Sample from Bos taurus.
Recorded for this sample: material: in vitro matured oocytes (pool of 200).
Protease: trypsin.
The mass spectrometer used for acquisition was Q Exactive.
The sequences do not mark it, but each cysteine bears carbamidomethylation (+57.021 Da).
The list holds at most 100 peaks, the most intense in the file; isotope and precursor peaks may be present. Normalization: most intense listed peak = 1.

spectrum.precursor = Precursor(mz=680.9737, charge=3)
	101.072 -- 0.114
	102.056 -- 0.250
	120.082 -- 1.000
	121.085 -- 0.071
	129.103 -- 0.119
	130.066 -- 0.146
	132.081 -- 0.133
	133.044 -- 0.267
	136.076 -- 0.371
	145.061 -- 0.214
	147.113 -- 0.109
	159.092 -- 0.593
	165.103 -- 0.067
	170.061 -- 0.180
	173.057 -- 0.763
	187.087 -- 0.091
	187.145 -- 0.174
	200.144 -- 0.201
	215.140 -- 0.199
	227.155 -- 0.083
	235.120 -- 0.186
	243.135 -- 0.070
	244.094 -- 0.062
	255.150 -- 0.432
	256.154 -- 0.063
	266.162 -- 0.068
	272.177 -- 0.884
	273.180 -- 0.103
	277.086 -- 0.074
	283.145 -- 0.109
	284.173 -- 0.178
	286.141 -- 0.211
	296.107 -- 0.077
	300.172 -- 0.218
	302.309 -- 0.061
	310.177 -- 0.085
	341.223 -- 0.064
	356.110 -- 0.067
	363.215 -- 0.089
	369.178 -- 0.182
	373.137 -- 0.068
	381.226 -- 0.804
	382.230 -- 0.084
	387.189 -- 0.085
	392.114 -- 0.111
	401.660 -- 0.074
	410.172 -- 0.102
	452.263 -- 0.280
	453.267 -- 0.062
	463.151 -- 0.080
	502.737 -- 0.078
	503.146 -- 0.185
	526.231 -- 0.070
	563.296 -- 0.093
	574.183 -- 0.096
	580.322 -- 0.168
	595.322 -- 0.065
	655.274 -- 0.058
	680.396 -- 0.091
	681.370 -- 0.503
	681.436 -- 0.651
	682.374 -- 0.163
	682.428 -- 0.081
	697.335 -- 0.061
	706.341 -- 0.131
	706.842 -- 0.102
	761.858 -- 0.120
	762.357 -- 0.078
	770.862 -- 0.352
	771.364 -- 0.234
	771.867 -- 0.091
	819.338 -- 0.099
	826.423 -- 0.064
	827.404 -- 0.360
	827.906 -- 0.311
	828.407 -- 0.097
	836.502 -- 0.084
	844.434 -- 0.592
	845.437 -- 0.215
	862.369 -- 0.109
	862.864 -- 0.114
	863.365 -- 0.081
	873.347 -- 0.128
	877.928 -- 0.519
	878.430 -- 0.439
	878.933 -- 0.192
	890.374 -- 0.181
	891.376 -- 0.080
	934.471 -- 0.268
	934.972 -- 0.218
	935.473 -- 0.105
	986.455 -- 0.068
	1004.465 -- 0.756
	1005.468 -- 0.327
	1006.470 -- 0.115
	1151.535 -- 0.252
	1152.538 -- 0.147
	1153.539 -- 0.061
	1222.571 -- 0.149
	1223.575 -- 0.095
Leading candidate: WLQDEM[+15.9949]AFCYTQAPHK (confident)
Mods: oxidation on M6; Theoretical neutral mass: 2039.8870 Da; Bonds covered: 10 of 15; From protein: Protein-arginine deiminase (PADI6, A0AAA9TGP5); Position in protein: 350-365; Species: Bos taurus; Observed mass: 2039.899 Da; Order not fixed by the main ion series: W1-L2, Q3-M6, Y10-T11
Matched peaks: imm F (120.082) | a2 (272.177) | y3 (381.226) | y8 (1004.465) | imm W (159.092) | y7 (844.434) | imm Y (136.076) | y7-NH3 (827.404) | y8 isotope (1005.468) | y4 (452.263) | imm C(cam) (133.044) | y9 (1151.535) | imm E (102.056) | b2 (300.172) | y7 isotope (845.437) | internal PH (235.120) | b7 (890.374) | y2 (284.173) | y5 (580.322) | y10 (1222.571) | y9 isotope (1152.538) | b7-NH3 (873.347) | y1-H2O (129.103) | y8 2nd isotope (1006.470) | imm Q (101.072) | y14-H2O++ isotope (862.864) | internal DEM[+15.9949] (392.114) | y14-H2O++ (862.369) | y1 (147.113) | a2 isotope (273.180) | b6 (819.338) | y7-NH3 isotope (828.407) | y10 isotope (1223.575) | y5-NH3 (563.296) | y3-H2O (363.215) | y3 isotope (382.230) | y14-H2O++ 2nd isotope (863.365) | internal DEM[+15.9949]A (463.151) | b7 isotope (891.376) | y8++ (502.737) | internal EM[+15.9949] (277.086) | imm F isotope (121.085) | b4-NH3 (526.231) | y8-H2O (986.455) | y2-H2O (266.162) | internal QDE (373.137) | y7-H2O (826.423) | internal QD (244.094) | y4 isotope (453.267) | y9 2nd isotope (1153.539) | b5-NH3 (655.274)